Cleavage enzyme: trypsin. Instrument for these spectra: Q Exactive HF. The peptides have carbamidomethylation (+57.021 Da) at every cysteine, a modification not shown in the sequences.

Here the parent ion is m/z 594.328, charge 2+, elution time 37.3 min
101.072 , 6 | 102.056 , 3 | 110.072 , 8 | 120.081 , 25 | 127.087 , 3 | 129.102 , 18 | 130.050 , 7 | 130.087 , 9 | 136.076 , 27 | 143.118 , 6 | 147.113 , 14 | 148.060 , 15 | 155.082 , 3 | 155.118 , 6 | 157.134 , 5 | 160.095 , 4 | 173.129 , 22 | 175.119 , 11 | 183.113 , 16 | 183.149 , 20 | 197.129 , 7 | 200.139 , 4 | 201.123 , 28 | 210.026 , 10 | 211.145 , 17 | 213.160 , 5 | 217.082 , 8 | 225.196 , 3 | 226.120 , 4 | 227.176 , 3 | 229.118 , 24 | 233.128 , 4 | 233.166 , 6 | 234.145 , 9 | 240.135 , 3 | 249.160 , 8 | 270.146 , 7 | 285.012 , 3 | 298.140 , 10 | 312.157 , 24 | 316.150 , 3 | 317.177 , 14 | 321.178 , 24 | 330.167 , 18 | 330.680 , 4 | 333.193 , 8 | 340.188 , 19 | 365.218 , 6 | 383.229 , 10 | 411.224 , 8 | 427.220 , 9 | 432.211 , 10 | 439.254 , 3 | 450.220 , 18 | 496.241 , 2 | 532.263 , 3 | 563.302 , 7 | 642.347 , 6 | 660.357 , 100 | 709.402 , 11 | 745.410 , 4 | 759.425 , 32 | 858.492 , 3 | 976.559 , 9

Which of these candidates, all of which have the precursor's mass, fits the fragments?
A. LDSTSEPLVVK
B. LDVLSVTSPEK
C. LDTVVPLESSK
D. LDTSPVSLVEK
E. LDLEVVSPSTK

Answer: C
The b and y ions that match come to 3 for A, 4 for B, 11 for C, 4 for D and 2 for E.

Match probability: 0.99
Annotated peaks: immonium E at 102.056 | y1-H2O at 129.102 | y1-NH3 at 130.087 | y1 at 147.113 | int PL-CO at 183.149 | int VP at 197.129 | a2 at 201.123 | int PL at 211.145 | int DT at 217.082 | b2 at 229.118 | y2 at 234.145 | int DTV-H2O at 298.140 | b3-H2O at 312.157 | int DTV at 316.150 | y3 at 321.178 | b3 at 330.167 | y6(2+) at 330.680 | int PLE at 340.188 | b4-H2O at 411.224 | int PLES at 427.220 | y4-H2O at 432.211 | int VPLE at 439.254 | y4 at 450.220 | y5 at 563.302 | y6-H2O at 642.347 | y6 at 660.357 | y7 at 759.425 | y8 at 858.492